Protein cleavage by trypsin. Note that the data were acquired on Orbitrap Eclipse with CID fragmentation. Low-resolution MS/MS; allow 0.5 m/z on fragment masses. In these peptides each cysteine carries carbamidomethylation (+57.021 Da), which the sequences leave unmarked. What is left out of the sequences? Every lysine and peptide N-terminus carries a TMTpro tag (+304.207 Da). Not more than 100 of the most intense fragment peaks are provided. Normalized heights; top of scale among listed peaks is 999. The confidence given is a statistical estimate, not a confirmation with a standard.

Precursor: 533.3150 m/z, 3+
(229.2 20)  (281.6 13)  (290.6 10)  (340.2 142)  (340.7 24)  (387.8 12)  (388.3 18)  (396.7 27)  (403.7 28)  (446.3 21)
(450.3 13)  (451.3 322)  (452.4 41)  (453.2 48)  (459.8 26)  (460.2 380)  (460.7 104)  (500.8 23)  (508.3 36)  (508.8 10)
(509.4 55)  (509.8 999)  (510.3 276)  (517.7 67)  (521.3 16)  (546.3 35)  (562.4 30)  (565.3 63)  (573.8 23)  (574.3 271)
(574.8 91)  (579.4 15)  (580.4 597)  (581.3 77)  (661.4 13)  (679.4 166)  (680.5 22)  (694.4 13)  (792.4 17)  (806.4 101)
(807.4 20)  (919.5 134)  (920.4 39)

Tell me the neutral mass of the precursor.
1596.923 Da, obtained as 3 × (m/z − 1.00728).

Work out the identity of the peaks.
451.3 -> y1, 580.4 -> y2, 679.4 -> y3, 340.2 -> y3²⁺, 396.7 -> y4²⁺, 521.3 -> b2, 806.4 -> b5, 403.7 -> b5²⁺, 919.5 -> b6, 460.2 -> b6²⁺, 509.8 -> b7²⁺, 574.3 -> b8²⁺, 562.4 -> y2-H2O, 500.8 -> b7-H2O²⁺, 565.3 -> b8-H2O²⁺, 452.4 -> y1 M+1, 581.3 -> y2 M+1, 680.5 -> y3 M+1, 807.4 -> b5 M+1, 920.4 -> b6 M+1

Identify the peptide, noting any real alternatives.
1) SELGDIVEK, firm, 99%

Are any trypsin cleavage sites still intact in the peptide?
There are none.

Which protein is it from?
Phosphate transport ATP-binding protein PstB (KY5_3812, A0A291QAK4), residues 119 to 127.